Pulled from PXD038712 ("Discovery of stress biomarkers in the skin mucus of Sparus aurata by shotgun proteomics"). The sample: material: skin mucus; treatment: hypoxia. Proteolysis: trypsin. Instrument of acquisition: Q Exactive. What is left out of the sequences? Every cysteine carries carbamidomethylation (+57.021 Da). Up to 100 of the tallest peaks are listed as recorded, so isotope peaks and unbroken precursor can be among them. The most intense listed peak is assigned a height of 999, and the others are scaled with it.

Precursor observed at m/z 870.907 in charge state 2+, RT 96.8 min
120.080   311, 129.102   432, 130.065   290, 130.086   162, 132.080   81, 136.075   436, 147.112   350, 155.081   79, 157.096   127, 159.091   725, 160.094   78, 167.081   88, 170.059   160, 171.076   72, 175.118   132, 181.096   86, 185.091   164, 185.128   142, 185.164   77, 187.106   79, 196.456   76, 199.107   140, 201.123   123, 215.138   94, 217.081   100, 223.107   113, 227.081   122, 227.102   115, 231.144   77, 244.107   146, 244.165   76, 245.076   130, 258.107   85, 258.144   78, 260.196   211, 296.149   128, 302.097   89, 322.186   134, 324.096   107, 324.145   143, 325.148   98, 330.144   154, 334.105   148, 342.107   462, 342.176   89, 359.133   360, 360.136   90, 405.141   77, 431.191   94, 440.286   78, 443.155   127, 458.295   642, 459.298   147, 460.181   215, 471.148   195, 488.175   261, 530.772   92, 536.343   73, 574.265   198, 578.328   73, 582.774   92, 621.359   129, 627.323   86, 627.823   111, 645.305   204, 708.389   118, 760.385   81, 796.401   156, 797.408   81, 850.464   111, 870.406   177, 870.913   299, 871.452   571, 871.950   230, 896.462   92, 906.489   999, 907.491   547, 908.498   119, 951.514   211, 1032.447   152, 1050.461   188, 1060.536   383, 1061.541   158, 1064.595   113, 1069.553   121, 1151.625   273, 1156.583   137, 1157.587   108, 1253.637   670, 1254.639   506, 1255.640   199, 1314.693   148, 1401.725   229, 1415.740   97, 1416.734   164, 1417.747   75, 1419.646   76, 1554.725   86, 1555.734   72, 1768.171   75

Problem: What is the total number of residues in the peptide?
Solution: It has 15 residues.

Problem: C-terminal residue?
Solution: The residue is lysine (K).

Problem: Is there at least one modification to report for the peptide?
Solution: None to report.

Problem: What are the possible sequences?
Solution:
1. WGDEPSYPTSYPTLK, 99%

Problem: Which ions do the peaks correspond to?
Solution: 147.11 y1, 260.20 y2, 458.30 y4, 621.36 y5, 708.39 y6, 906.49 y8, 1069.55 y9, 1156.58 y10, 1253.64 y11, 627.32 y11^2, 1554.73 y14, 244.11 b2, 359.13 b3, 488.18 b4, 129.10 y1-18, 130.09 y1-17, 440.29 y4-18, 460.18 a4, 302.10 internal GDE, 136.08 imm Y, 159.09 imm W, 160.09 imm W+i, 360.14 b3+i, 459.30 y4+i, 627.82 y11^2+i, 907.49 y8+i, 908.50 y8+2i, 1157.59 y10+i, 1254.64 y11+i, 1255.64 y11+2i, 1555.73 y14+i

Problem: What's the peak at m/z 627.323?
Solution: The m/z 627.323 peak is y11^2, meaning the last 11 residues (PSYPTSYPTLK), charge 2+.

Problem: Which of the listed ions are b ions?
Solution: b2, b3 and b4.

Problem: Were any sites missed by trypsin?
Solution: None present.